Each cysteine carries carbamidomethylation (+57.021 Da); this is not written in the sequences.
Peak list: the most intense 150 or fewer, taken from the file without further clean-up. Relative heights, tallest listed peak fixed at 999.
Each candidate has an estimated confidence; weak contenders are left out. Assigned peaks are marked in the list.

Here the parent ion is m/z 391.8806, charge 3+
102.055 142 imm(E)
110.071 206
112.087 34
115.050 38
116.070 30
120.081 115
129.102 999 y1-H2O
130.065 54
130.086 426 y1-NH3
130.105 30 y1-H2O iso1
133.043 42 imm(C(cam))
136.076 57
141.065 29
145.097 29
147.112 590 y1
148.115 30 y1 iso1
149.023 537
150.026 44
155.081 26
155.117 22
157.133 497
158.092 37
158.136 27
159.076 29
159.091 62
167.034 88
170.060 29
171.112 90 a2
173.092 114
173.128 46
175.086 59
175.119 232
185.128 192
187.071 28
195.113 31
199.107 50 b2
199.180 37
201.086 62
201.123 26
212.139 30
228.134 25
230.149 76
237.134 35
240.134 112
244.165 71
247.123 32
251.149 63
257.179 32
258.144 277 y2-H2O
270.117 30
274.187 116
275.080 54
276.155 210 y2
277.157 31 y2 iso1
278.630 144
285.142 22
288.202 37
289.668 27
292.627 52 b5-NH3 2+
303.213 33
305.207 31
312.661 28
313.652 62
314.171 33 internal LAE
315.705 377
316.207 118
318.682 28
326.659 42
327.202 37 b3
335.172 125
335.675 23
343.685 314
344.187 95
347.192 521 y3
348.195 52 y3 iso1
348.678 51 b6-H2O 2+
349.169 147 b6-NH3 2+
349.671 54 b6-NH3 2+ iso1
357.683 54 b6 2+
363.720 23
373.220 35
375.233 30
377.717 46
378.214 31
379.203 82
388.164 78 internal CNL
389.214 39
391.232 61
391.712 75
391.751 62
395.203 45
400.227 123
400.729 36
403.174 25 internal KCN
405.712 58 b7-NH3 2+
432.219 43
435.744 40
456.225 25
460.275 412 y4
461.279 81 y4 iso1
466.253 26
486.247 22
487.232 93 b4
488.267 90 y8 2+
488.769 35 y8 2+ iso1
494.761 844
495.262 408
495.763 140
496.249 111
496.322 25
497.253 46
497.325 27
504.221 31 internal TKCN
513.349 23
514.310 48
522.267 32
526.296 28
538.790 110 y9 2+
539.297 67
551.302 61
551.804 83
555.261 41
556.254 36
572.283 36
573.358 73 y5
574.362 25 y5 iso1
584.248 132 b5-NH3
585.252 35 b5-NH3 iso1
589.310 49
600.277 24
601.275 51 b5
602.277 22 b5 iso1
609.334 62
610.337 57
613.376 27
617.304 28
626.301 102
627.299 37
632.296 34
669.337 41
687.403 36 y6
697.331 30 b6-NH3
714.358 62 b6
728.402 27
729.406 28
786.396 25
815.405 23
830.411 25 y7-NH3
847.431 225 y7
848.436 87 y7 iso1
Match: PTKCNLLAEK (0.99)
Monoisotopic mass: 1172.6223 Da
Error: -2.0 ppm
Intensity explained: 40%
Bond coverage: 9 of 9
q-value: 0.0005
Source protein: Alpha-2-HS-glycoprotein (AHSG, P12763)
Species: Bos taurus
Observed mass: 1172.620 Da
Termini: one end was not made by the enzyme
Stretches of unproven order: none

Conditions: The study's record names Homo sapiens and Mycobacterium tuberculosis H37Rv. Sample conditions: material: exhaled breath condensate; extract: total protein, trypsin digest. Peptides were generated by digestion with trypsin. The data come from Q Exactive HF-X.